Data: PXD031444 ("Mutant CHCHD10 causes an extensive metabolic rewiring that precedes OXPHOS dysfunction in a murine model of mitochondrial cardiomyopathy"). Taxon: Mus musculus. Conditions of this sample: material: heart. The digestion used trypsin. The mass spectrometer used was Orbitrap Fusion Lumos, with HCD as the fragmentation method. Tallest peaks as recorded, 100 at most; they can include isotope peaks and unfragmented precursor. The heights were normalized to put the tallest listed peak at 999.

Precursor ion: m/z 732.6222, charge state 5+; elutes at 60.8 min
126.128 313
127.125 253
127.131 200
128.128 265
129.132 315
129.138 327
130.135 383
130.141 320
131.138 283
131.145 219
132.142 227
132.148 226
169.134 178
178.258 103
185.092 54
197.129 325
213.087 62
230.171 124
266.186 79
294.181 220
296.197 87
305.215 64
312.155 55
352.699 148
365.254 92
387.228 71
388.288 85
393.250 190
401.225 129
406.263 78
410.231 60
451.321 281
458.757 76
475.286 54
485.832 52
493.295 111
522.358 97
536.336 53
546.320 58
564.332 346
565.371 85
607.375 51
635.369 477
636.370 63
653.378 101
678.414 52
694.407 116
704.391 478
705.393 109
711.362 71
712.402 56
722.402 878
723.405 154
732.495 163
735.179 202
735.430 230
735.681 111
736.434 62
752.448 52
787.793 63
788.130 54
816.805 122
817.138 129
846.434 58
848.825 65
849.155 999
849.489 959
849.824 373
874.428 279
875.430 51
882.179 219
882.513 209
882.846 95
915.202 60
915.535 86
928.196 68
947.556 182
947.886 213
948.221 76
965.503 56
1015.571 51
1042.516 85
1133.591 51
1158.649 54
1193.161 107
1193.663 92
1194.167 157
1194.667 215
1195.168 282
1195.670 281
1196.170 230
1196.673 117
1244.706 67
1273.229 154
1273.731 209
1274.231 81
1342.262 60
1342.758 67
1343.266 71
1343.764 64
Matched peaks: 126.128 = reporter ion, 127.125 = reporter ion, 127.131 = reporter ion, 128.128 = reporter ion, 129.132 = reporter ion, 129.138 = reporter ion, 130.135 = reporter ion, 130.141 = reporter ion, 131.138 = reporter ion, 131.145 = reporter ion, 132.142 = reporter ion, 132.148 = reporter ion, 169.134 = int. PV-CO, 185.092 = int. SP, 197.129 = int. PV, 294.181 = int. PPV, 296.197 = int. PVV, 305.215 = cleaved tag, 393.250 = int. PPVV, 406.263 = b1, 451.321 = y1, 475.286 = b2-H2O, 485.832 = y3^2+, 493.295 = b2, 536.336 = a3, 546.320 = b3-H2O, 564.332 = b3, 607.375 = a4, 635.369 = b4, 636.370 = b4 M+1, 678.414 = y12^3+, 694.407 = a5, 704.391 = b5-H2O, 705.393 = b5-H2O M+1, 722.402 = b5, 723.405 = b5 M+1, 787.793 = y15^3+, 788.130 = y15^3+ M+1, 816.805 = y16^3+, 817.138 = y16^3+ M+1, 849.155 = y17^3+, 849.489 = y17^3+ M+1, 849.824 = y17^3+ M+2, 882.179 = y18^3+, 882.513 = y18^3+ M+1, 882.846 = y18^3+ M+2, 915.202 = y19^3+, 915.535 = y19^3+ M+1, 947.556 = y20^3+, 947.886 = y20^3+ M+1, 948.221 = y20^3+ M+2, 1015.571 = b8, 1273.229 = y17^2+, 1273.731 = y17^2+ M+1, 1274.231 = y17^2+ M+2
Peptide call: [TMTpro]-TSAASPPVVPSAEQPRPIVEEELSK[TMTpro]K[TMTpro]
How sure: secure
Mods: a TMTpro tag on the N-terminus, a TMTpro tag on K25 and a TMTpro tag on K26
Molecular formula: C144[13C]21H275N35[15N]6O50
Calculated monoisotopic mass: 3658.0763 Da
Precursor error: -0.5 ppm
Intensity explained: 71%
Source protein: Protein phosphatase inhibitor 2 (Ppp1r2, Q9DCL8)
Protein positions: 19-44
Taxon: Mus musculus
Residues whose order the peaks leave open: A12-Q14, P15-L23, S24-K25
Looks chimeric with: [TMTpro]-YEGGYPALTEVM[Oxidation]NK[TMTpro], 3+, precursor 732.72. Ions: 711.362 = b4, 712.402 = y3, 874.428 = b5, 1042.516 = b7